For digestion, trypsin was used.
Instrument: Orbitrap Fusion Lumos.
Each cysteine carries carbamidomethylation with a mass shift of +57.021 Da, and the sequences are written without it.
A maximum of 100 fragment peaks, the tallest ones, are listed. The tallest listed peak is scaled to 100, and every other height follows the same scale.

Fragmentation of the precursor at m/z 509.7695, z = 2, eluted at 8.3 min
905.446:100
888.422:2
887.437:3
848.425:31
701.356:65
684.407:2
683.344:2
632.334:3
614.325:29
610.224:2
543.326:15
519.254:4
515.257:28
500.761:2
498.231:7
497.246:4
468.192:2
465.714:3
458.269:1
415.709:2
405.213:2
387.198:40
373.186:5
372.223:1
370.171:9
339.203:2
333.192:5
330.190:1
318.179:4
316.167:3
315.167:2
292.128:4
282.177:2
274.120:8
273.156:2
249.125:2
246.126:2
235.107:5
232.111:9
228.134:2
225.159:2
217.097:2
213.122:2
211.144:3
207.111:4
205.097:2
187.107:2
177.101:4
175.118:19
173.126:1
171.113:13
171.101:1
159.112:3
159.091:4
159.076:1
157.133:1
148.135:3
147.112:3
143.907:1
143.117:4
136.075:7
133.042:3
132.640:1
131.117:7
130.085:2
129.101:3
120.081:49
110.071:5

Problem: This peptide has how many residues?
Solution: Number of residues: 9.

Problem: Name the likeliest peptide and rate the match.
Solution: IGFSVQPDR
How sure: very strong
Close rivals: none

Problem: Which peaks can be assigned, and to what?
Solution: 120.081 -> imm F | 143.117 -> a2 | 159.112 -> internal SV-CO | 171.113 -> b2 | 175.118 -> y1 | 177.101 -> internal GF-CO | 187.107 -> internal SV | 205.097 -> internal GF | 207.111 -> internal FS-CO | 217.097 -> internal FS-H2O | 228.134 -> internal VQ | 235.107 -> internal FS | 249.125 -> y4-H2O++ | 274.120 -> internal GFS-H2O | 292.128 -> internal GFS | 315.167 -> internal SVQ | 318.179 -> b3 | 370.171 -> y3-NH3 | 387.198 -> y3 | 405.213 -> b4 | 415.709 -> y7-H2O++ | 497.246 -> y4-H2O | 498.231 -> y4-NH3 | 500.761 -> parent-H2O++ | 515.257 -> y4 | 614.325 -> y5 | 632.334 -> b6 | 683.344 -> y6-H2O | 701.356 -> y6 | 848.425 -> y7 | 887.437 -> y8-H2O | 888.422 -> y8-NH3 | 905.446 -> y8

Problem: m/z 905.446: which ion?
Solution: The peak at m/z 905.446 belongs to y8, i.e. the last 8 residues (GFSVQPDR), charge 1+.